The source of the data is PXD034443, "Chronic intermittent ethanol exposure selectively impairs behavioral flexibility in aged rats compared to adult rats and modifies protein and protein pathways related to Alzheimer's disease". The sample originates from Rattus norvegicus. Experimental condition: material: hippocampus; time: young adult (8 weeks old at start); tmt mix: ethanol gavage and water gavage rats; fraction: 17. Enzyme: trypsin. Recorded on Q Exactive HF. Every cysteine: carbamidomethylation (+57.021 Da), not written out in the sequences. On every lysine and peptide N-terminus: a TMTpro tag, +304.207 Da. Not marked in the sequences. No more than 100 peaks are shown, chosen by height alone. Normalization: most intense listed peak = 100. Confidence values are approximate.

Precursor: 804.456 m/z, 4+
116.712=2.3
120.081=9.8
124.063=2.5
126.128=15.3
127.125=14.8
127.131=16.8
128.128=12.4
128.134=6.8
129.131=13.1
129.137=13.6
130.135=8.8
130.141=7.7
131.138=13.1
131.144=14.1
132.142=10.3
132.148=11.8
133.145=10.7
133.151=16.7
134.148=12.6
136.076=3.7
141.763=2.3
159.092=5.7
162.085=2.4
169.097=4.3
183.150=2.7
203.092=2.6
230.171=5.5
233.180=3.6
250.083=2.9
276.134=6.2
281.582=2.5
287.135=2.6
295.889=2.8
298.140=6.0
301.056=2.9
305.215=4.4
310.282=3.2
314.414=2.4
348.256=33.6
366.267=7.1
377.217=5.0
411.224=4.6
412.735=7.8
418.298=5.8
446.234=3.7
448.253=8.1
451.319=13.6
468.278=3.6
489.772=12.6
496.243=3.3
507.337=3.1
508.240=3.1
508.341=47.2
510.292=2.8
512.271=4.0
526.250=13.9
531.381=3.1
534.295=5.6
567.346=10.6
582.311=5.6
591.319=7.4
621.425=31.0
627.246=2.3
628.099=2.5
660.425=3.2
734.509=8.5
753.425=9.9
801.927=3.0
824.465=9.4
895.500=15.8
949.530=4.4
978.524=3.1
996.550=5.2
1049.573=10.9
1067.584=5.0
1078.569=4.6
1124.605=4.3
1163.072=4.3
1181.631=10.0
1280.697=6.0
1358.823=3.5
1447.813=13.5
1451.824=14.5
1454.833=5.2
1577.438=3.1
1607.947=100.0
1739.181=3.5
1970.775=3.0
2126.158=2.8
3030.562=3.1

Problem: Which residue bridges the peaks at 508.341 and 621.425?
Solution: Delta = 113.084; match: leucine or isoleucine (L/I) (residue mass 113.084).

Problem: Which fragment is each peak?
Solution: 451.32 y1 +K, 508.34 y2 +G, 621.43 y3 +I, 734.51 y4 +I, 1358.82 y10, 468.28 b1 +Y, 567.35 b2 +V, 753.43 b3 +W, 824.47 b4 +A, 895.50 b5 +A, 996.55 b6 +T, 1067.58 b7 +A, 1124.61 b8 +G, 1181.63 b9 +G, 1280.70 b10 +V, 1049.57 b7-H2O, 287.14 internal TAGG, 298.14 internal PAE, 411.22 internal PAEI, 526.25 internal PAEID, 120.08 imm(F), 136.08 imm(Y), 159.09 imm(W), 305.22 whole tag, 126.13 tag reporter, 127.13 tag reporter, 127.13 tag reporter, 128.13 tag reporter, 128.13 tag reporter, 129.13 tag reporter, 129.14 tag reporter, 130.14 tag reporter, 130.14 tag reporter, 131.14 tag reporter, 131.14 tag reporter, 132.14 tag reporter, 132.15 tag reporter, 133.15 tag reporter, 133.15 tag reporter, 134.15 tag reporter

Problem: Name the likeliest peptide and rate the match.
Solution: YVWAATAGGVFQSITPAEIDVIIGK (0.99)

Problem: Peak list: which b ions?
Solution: b1, b2, b3, b4, b5, b6, b7, b8, b9 and b10.